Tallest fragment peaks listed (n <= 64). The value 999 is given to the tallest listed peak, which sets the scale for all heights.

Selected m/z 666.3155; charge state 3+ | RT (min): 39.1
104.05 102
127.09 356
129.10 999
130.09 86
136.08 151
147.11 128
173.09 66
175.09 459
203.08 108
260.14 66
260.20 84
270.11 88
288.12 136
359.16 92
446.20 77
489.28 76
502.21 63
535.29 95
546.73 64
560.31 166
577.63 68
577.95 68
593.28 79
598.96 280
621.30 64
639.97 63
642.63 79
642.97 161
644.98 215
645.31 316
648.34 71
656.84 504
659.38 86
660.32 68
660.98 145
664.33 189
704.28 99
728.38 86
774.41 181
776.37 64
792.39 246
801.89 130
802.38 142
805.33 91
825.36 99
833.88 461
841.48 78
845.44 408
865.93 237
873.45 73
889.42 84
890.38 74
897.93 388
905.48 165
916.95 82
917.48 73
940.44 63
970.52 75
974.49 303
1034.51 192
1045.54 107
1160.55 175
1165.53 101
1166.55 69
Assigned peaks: y(1) +K 147.11 | y(2) +L 260.20 | y(4) +M[Oxidation]Q 535.29 | y(5) +E 664.33 | y(6) +Q 792.39 | y(7) +I 905.48 | y(8) +E 1034.51 | y(12)++ 776.37 | y(13)++ +D 833.88 | y(14)++ +K 897.93 | y(14)+++ 598.96 | b(2) +AM 203.08 | b(4) +KD 446.20 | b(6) +EE 704.28 | b(9)++ +KME 546.73 | b(13)++ 805.33 | y(1)-H2O 129.10 | y(1)-NH3 130.09 | y(8)-CH4SO 970.52 | y(13)-CH4SO++ 801.89 | y(13)-NH3++ 825.36 | y(14)-CH4SO++ 865.93 | y(14)-NH3++ 889.42 | a(2) 175.09 | p-CH4SO+++ 644.98 | p-H2O+++ 660.32 | int KDEE 502.21 | M immonium 104.05 | p-CH4SO+++ isotope 645.31
Putative peptide: AMKDEEKMEIQEM[Oxidation]QLK
Confidence: 50%
Other possibilities: AMKDEEKMELQEM[Oxidation]QLK (confidence 50%)
The I/L forms fit the peaks equally well.
Precursor neutral mass: 1995.925 Da

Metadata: The biological source of the sample is Homo sapiens. The sample was digested using trypsin. The fragments were produced by HCD.